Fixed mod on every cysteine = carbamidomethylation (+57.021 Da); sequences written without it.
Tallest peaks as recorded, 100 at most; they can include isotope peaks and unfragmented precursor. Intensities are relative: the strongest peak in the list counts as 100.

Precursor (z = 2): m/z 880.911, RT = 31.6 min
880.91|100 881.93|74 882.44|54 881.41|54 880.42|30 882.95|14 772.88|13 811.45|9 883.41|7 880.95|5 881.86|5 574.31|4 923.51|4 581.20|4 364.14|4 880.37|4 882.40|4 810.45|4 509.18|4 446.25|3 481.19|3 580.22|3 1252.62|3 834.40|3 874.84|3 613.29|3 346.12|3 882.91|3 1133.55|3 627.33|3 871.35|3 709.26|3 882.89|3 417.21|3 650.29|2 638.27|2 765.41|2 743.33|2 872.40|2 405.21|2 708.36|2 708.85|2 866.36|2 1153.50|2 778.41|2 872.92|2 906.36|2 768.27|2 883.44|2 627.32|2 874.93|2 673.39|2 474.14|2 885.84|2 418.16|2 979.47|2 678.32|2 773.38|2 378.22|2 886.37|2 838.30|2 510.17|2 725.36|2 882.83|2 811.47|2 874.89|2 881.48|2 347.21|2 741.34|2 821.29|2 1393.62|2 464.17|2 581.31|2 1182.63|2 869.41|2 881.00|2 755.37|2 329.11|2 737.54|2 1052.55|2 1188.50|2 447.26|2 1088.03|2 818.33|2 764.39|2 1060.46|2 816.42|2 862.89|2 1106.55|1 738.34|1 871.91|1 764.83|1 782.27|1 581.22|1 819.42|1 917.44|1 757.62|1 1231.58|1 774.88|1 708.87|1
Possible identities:
#1 SEEYAEQ[+0.9840]LHVQLADK (very strong, 99%)
Elemental formula: C76H117N19O29
Calculated monoisotopic mass: 1759.8265 Da
Share of listed intensity explained: 40%
Backbone bonds with an ion: 10 of 14
Measured neutral mass: 1759.807 Da
Residues whose order the peaks leave open: S1-E2, L12-K15
Assignments: [(446.25, "y4"), (574.31, "y5"), (673.39, "y6"), (810.45, "y7"), (923.51, "y8"), (1052.55, "y9"), (708.36, "y12++"), (772.88, "y13++"), (346.12, "b3"), (509.18, "b4"), (580.22, "b5"), (709.26, "b6"), (838.30, "b7"), (821.29, "b7-NH3"), (741.34, "b13-H2O++"), (481.19, "a4"), (871.91, "prec-H2O++"), (872.40, "prec-NH3++"), (880.91, "prec++"), (364.14, "EYA internal"), (581.22, "b5 M+1"), (708.85, "y12++ M+1"), (773.38, "y13++ M+1"), (881.41, "prec++ M+1")]

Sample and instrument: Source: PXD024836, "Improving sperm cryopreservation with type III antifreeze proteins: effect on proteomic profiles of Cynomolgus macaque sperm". Sample details: organism: Macaca fascicularis; material: sperm. Peptides were produced with trypsin as the protease. Tandem mass spectra were obtained on timsTOF Pro.